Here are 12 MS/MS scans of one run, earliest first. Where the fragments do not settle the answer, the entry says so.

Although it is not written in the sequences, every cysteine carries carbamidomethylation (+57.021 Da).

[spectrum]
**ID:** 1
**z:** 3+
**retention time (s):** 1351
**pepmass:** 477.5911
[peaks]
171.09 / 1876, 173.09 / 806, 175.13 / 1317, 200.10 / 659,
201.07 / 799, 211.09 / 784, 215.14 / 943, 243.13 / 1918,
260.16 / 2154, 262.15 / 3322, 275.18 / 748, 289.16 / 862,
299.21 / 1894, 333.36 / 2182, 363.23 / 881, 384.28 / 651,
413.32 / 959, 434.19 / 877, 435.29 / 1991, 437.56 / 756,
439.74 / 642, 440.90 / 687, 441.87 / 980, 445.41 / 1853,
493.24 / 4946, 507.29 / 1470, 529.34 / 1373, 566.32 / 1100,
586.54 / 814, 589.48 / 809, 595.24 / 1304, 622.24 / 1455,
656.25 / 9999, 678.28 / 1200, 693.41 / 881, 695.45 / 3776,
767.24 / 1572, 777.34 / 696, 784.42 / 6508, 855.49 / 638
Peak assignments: {"275.18": "y2", "445.41": "y4", "566.32": "y10^2+", "595.24": "y11^2+", "243.13": "b2", "529.34": "b10^2+", "435.29": "b8-H2O^2+", "215.14": "a2"}
Possible sequences:
1. LEGDKNDDVAVKK, 55%

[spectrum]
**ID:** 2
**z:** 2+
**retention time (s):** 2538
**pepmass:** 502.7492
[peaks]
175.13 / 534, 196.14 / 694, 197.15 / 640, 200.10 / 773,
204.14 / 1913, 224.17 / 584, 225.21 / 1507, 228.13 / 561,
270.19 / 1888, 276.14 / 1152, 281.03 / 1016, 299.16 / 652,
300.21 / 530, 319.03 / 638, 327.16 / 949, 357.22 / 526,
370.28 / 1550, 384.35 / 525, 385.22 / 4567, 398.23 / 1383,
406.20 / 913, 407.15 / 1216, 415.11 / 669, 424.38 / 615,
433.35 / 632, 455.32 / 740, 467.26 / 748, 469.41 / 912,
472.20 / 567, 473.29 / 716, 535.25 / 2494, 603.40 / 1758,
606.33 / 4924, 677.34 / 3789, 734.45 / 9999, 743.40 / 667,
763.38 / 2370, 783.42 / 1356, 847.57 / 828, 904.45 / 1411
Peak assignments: {"204.14": "y2", "319.03": "y3", "433.35": "y4", "603.40": "y6", "763.38": "y7", "415.11": "y4-H2O", "472.20": "y5-H2O", "473.29": "y5-NH3", "224.17": "b2-H2O", "225.21": "b2-NH3", "384.35": "b3-H2O", "385.22": "b3-NH3", "783.42": "b7-H2O"}
Possible sequences:
1. QLCLGNDGK, 95%
PTMs: only the fixed ones | Residues whose order the peaks leave open: Q1-L2, L4-G5, G8-K9

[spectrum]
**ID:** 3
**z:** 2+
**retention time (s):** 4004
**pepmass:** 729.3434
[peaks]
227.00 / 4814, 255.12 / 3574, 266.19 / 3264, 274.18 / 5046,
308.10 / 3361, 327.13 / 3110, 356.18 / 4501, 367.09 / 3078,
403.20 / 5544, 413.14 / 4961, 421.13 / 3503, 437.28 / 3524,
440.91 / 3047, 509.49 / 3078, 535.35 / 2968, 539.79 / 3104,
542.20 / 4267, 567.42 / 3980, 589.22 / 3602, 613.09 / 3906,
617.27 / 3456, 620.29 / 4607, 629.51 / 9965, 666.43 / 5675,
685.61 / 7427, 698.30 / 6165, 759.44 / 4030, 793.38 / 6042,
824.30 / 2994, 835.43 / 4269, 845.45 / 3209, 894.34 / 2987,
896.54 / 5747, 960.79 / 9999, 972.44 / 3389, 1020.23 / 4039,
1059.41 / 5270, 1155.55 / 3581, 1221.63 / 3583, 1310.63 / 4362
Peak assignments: {"274.18": "y2", "403.20": "y3", "617.27": "y5", "845.45": "y7", "542.20": "b5", "613.09": "b6", "824.30": "b8-NH3"}
Possible sequences:
1. MHADSAEVVDEVR, 40%

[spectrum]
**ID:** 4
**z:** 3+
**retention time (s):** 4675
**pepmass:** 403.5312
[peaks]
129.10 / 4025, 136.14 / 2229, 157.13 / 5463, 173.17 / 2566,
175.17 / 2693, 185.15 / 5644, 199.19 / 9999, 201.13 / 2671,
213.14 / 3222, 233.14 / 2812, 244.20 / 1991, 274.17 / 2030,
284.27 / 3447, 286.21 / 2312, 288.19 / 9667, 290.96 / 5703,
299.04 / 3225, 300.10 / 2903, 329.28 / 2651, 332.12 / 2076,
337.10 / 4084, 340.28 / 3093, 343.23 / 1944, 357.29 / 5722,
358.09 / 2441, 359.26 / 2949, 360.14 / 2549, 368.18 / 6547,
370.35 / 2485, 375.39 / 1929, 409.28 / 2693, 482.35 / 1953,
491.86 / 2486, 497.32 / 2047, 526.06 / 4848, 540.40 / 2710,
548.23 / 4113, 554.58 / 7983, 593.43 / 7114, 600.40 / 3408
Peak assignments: {"244.20": "y2", "274.17": "y4^2+", "337.10": "y8^3+", "540.40": "y9^2+", "201.13": "b2", "332.12": "b6^2+", "129.10": "y1-H2O", "173.17": "a2"}
Possible sequences:
1. EAAECTFRPK, 50%

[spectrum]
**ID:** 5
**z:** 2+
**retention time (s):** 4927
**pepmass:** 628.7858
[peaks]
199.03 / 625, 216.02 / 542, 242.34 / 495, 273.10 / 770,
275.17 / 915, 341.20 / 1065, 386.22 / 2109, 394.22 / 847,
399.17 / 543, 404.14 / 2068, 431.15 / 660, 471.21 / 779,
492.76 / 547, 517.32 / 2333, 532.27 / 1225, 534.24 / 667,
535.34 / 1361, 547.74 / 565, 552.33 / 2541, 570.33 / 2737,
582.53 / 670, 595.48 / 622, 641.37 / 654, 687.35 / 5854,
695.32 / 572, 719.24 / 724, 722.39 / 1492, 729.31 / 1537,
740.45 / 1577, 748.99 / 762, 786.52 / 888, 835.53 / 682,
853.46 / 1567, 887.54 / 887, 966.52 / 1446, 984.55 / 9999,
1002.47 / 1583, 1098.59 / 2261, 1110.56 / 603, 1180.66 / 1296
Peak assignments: no assignments
Possible sequences: no reliable match

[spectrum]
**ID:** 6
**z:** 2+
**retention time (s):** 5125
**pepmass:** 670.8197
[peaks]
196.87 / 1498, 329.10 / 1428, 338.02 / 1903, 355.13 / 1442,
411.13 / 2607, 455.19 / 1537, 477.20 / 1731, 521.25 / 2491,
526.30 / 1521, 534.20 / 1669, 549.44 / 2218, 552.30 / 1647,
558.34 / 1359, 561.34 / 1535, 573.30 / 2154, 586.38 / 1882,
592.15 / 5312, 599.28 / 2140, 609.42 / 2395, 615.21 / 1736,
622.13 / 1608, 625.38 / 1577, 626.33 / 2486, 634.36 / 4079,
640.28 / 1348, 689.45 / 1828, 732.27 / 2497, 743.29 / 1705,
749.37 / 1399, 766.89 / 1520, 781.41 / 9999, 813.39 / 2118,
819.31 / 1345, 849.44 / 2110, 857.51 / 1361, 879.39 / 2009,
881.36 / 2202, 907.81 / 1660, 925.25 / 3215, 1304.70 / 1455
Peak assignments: {"521.25": "y4", "592.15": "y5", "925.25": "y8", "329.10": "b3", "749.37": "b7", "196.87": "b2-NH3", "732.27": "b7-NH3", "622.13": "a6"}
Possible sequences:
1. NVDSYAVATMNR, 65%

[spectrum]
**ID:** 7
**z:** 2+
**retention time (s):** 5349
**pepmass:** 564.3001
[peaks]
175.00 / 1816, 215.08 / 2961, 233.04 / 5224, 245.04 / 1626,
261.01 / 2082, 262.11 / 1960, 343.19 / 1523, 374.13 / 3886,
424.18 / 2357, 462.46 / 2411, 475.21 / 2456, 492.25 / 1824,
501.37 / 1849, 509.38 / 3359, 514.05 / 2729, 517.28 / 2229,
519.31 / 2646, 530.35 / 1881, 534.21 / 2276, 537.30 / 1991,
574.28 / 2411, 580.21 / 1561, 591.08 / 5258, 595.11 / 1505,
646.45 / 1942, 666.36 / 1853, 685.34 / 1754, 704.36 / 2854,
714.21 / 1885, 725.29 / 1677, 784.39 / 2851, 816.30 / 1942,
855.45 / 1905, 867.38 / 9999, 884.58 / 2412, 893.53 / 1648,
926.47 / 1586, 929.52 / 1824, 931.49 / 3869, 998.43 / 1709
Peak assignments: {"175.00": "y1", "262.11": "y2", "534.21": "y5", "591.08": "y6", "704.36": "y7", "867.38": "y8", "261.01": "b2", "424.18": "b3", "537.30": "b4", "245.04": "y2-NH3", "519.31": "b4-H2O", "233.04": "a2"}
Possible sequences:
1. FIYLGNGTSR, 95%
PTMs: none | Residues whose order the peaks leave open: F1-I2, N6-T8

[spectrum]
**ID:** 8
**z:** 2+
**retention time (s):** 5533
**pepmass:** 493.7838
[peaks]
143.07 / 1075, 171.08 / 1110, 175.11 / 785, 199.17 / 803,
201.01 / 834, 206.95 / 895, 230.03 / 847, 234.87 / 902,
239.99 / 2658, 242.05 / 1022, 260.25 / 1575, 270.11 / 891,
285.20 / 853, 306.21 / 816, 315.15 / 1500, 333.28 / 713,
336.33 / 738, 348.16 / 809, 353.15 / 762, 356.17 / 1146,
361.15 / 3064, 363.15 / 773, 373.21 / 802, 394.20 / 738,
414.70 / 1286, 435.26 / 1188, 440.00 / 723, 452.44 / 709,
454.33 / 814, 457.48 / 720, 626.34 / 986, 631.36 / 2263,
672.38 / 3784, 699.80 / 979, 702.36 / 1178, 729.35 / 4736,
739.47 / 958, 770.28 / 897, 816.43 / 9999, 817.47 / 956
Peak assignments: {"260.25": "y2", "373.21": "y3", "631.36": "y5", "702.36": "y6", "816.43": "y7", "171.08": "b2", "285.20": "b3", "356.17": "b4", "143.07": "a2", "817.47": "y7 isotope"}
Possible sequences:
1. AVNAEELLK, 85%
PTMs: none | Residues whose order the peaks leave open: A1-V2, L8-K9

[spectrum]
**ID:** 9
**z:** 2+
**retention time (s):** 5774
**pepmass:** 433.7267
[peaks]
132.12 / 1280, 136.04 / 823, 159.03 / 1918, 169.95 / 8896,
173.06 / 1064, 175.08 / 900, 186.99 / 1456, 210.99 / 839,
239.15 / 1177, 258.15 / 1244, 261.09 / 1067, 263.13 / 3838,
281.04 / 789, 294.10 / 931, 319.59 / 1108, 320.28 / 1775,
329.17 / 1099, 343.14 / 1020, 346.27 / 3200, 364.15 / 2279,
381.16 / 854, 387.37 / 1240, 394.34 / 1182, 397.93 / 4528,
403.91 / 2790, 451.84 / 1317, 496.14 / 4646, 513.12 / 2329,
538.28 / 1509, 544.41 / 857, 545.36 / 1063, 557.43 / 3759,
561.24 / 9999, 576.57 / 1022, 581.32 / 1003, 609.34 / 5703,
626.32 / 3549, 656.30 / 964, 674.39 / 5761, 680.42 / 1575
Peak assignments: no assignments
Possible sequences: no peptide assigned

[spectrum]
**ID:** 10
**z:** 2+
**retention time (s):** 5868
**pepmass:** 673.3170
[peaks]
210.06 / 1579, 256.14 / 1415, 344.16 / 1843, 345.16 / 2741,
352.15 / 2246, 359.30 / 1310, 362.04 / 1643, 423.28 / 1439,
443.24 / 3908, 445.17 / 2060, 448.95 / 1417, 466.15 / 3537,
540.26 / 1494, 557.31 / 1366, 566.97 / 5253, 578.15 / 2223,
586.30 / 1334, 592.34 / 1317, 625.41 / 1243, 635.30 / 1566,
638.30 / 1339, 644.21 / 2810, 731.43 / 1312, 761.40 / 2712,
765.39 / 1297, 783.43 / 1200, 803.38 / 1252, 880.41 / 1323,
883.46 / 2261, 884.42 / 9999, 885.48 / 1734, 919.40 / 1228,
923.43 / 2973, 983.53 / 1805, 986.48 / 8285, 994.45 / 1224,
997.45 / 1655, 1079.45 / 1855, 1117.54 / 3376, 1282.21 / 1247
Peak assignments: {"466.15": "y3", "765.39": "y6", "923.43": "y8", "994.45": "y9", "352.15": "b3", "423.28": "b4", "880.41": "b9", "761.40": "b8-H2O"}
Possible sequences:
1. GMYAGTVVTMCR, 50%

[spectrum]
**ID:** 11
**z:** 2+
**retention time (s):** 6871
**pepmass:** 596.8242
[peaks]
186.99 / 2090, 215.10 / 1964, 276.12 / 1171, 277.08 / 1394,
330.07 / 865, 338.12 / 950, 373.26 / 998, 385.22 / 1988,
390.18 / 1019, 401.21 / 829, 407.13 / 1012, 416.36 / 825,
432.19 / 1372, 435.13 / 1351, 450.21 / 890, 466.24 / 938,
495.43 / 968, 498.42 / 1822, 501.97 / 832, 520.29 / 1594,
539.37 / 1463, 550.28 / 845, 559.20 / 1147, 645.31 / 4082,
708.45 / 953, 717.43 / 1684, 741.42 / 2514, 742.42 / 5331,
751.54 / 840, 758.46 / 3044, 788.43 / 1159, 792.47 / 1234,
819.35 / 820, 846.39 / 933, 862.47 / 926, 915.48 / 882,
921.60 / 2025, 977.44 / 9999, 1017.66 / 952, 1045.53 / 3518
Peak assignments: {"498.42": "y4", "645.31": "y5", "758.46": "y6", "921.60": "y7", "435.13": "b4", "741.42": "y6-NH3", "915.48": "b8-H2O", "407.13": "a4"}
Possible sequences:
1. GDVYIFTHLK, 80%

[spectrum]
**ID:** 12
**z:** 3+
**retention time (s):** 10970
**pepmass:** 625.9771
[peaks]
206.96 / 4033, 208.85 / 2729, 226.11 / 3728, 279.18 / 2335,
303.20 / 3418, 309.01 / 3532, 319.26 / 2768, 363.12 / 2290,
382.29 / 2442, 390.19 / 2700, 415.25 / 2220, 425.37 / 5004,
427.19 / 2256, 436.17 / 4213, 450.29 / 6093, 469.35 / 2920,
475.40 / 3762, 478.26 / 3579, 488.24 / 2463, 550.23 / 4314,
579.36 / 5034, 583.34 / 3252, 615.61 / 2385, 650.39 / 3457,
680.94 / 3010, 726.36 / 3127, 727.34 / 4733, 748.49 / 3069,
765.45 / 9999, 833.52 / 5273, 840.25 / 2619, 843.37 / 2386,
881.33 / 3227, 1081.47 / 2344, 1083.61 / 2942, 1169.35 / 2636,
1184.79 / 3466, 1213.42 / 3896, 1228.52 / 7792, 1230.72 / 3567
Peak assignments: {"303.20": "y2", "208.85": "y3^2+", "579.36": "y4", "650.39": "y5", "765.45": "y6", "475.40": "y8^2+", "727.34": "y13^2+", "726.36": "b7"}
Possible sequences:
1. MYAGTAMLSALDAYLQR via the M+1 peak, 80%

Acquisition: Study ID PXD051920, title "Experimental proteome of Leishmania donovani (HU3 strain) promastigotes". Source species: Leishmania donovani. Deep proteome profiling of Leishmania donovani HU3 promastigotes used for proteogenomic re-annotation of the genome, including new protein-coding genes, N-terminal extensions and post-translational modifications. A single cultured sample was digested by different procedures (S-Trap or in-gel, trypsin or chymotrypsin) and analysed by LC-MS/MS; there are no experimental groups. Sample details: strain: HU3; material: promastigote cells; time: mid-logarithmic growth phase; medium: RPMI with 10% fetal bovine serum and hemin. Proteins were subjected to digestion with trypsin. Mass spectrometer used: LTQ Orbitrap Velos. The fragment scans are low resolution (about ±0.5 m/z).